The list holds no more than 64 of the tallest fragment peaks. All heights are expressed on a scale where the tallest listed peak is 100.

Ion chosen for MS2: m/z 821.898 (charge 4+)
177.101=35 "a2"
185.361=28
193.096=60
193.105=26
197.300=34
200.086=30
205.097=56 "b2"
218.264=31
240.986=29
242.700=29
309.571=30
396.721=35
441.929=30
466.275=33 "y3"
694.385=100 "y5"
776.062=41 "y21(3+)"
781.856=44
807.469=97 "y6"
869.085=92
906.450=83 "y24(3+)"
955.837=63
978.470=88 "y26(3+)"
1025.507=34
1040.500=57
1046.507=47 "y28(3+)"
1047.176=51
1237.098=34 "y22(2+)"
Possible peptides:
1) FGFSEIMM[Oxidation]GTLEKDTTSGTDEALLDIYRK (prob. 70%)
2) FGFSEIM[Oxidation]MGTLEKDTTSGTDEALLDIYRK (prob. 20%)
Too few site-determining ions to place the modification firmly.
Organism: Mycolicibacterium smegmatis

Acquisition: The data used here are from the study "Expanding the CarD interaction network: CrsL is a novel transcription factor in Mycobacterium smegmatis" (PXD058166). The specimen is from Mycolicibacterium smegmatis. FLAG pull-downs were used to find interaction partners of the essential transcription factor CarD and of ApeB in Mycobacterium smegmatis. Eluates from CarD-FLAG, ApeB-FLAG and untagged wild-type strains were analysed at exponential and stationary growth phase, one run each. Recorded for this sample: material: cells; genotype: CarD-FLAG; treatment: anhydrotetracycline induction; dose: 1 ng/mL anhydrotetracycline; time: exponential phase (6 h); medium: Middlebrook 7H9 with 0.2% glycerol and 0.05% Tween 80; extract: anti-FLAG immunoprecipitation eluate. The digestion used trypsin. How were the spectra acquired? On Orbitrap Fusion Lumos, using HCD.